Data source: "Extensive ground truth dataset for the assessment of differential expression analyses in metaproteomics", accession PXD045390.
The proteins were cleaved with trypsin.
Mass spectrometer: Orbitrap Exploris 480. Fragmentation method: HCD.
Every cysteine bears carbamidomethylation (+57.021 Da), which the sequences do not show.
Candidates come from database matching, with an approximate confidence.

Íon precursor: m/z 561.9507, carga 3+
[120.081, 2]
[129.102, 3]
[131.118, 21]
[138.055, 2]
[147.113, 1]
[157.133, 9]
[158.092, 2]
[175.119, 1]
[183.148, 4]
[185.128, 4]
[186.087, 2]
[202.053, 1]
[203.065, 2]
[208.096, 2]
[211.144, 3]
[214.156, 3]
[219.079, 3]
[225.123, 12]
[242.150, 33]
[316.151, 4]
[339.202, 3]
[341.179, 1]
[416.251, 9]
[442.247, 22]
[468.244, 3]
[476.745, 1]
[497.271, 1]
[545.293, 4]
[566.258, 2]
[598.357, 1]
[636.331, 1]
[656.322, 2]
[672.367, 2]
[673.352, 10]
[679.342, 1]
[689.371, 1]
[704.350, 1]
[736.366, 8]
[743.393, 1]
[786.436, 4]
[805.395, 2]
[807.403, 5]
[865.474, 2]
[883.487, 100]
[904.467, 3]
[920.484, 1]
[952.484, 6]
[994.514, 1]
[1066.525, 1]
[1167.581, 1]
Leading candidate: AINAFTNPSTNSYKR - 0.70; or ALNAFTNPSTNSYKR - 0.15
Observed mass: 1682.830 Da
Ions assigned under the best match:
[120.081, 2] <immonium F>
[129.102, 3] <unassigned>
[131.118, 21] <unassigned>
[138.055, 2] <unassigned>
[147.113, 1] <unassigned>
[157.133, 9] <a2+>
[158.092, 2] <y1-NH3+>
[175.119, 1] <y1+>
[183.148, 4] <unassigned>
[185.128, 4] <b2+>
[186.087, 2] <unassigned>
[202.053, 1] <unassigned>
[203.065, 2] <unassigned>
[208.096, 2] <unassigned>
[211.144, 3] <unassigned>
[214.156, 3] <unassigned>
[219.079, 3] <unassigned>
[225.123, 12] <unassigned>
[242.150, 33] <unassigned>
[316.151, 4] <unassigned>
[339.202, 3] <unassigned>
[341.179, 1] <unassigned>
[416.251, 9] <unassigned>
[442.247, 22] <unassigned>
[468.244, 3] <unassigned>
[476.745, 1] <y8++>
[497.271, 1] <unassigned>
[545.293, 4] <unassigned>
[566.258, 2] <unassigned>
[598.357, 1] <unassigned>
[636.331, 1] <unassigned>
[656.322, 2] <unassigned>
[672.367, 2] <unassigned>
[673.352, 10] <unassigned>
[679.342, 1] <unassigned>
[689.371, 1] <unassigned>
[704.350, 1] <unassigned>
[736.366, 8] <unassigned>
[743.393, 1] <unassigned>
[786.436, 4] <unassigned>
[805.395, 2] <unassigned>
[807.403, 5] <unassigned>
[865.474, 2] <unassigned>
[883.487, 100] <unassigned>
[904.467, 3] <unassigned>
[920.484, 1] <unassigned>
[952.484, 6] <y8+>
[994.514, 1] <unassigned>
[1066.525, 1] <y9+>
[1167.581, 1] <y10+>
Likely interfering peptide: SDLAGIM(ox)ASNK (2+), giving y1+ at 147.113, b2+ at 203.065, b3+ at 316.151, y5+ at 566.258, y6+ at 679.342, y7+ at 736.366, y8+ at 807.403, y9+ at 920.484